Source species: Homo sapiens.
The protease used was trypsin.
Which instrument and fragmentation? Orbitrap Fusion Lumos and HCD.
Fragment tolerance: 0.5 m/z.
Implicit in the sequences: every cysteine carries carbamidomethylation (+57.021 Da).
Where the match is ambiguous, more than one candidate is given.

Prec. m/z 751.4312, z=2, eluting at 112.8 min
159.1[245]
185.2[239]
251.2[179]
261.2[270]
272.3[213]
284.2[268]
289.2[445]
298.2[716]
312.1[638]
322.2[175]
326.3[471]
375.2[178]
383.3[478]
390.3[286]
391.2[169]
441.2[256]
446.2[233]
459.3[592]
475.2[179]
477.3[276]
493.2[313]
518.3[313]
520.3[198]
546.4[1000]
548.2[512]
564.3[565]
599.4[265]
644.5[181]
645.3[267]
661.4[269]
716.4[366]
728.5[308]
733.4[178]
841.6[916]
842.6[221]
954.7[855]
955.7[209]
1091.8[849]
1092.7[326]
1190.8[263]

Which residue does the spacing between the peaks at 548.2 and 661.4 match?
The gap comes to 113.2. The residue that fits is leucine or isoleucine (L/I), residue mass 113.1.

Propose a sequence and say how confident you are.
[+27.9949]-WPVHLLETLLPR
Chance of being right: 0.85

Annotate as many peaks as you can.
159.1 -> imm(W); 272.3 -> y2; 284.2 -> a2; 312.1 -> b2; 383.3 -> a3; 520.3 -> a4; 546.4 -> y9²⁺; 548.2 -> b4; 599.4 -> y5; 644.5 -> y11²⁺; 661.4 -> b5; 728.5 -> y6; 841.6 -> y7; 842.6 -> y7+i; 954.7 -> y8; 955.7 -> y8+i; 1091.8 -> y9; 1092.7 -> y9+i; 1190.8 -> y10

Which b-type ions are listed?
b2, b4 and b5.

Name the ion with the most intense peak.
The peak at m/z 546.4 is y9²⁺: the last 9 residues (HLLETLLPR), charge 2+.

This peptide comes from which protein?
Glycogen phosphorylase, muscle form (PYGM, P11217), residues 388 to 399; number of other genes with the same peptide: 1.